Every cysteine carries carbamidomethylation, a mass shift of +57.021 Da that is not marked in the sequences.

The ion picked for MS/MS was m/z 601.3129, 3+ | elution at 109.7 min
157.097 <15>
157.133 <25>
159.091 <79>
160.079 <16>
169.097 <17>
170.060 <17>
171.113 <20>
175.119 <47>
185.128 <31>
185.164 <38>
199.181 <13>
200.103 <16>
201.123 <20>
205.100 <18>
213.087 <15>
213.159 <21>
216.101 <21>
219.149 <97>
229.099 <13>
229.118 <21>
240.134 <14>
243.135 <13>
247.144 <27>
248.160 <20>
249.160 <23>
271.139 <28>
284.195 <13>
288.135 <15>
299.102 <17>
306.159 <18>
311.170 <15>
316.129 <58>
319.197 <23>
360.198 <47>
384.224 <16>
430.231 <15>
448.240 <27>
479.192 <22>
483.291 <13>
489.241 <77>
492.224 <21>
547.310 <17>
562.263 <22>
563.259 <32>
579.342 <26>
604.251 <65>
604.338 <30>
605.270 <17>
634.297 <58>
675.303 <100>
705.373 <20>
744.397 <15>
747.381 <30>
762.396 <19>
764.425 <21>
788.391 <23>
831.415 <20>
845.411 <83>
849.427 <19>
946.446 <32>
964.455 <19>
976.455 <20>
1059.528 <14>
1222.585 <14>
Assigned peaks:
ion	m/z
y1	175.119
a2	185.164
b2	213.159
int NGV	271.139
y3	360.198
b4	384.224
b5	483.291
y4	489.241
y6	675.303
y7	788.391
y8	845.411
y9	976.455
Potential peptides: {"VLNGVLETMGLADEGQR": "90%"}
Modified residues: none
Calculated monoisotopic mass: 1800.9040 Da
Precursor error: +7.1 ppm
Explained intensity: 29%
Order not fixed by the main ion series: V1-L2, N3-G4, L6-T8, A12-D13, G15-Q16

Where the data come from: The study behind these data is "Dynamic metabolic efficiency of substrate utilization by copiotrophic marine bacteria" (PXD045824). The study's record names Alteromonas macleodii and Ruegeria pomeroyi DSS-3. Conditions of this sample: strain: DSS-3; material: cells; medium: acetate. For digestion, trypsin was used. Instrument used: Orbitrap Fusion.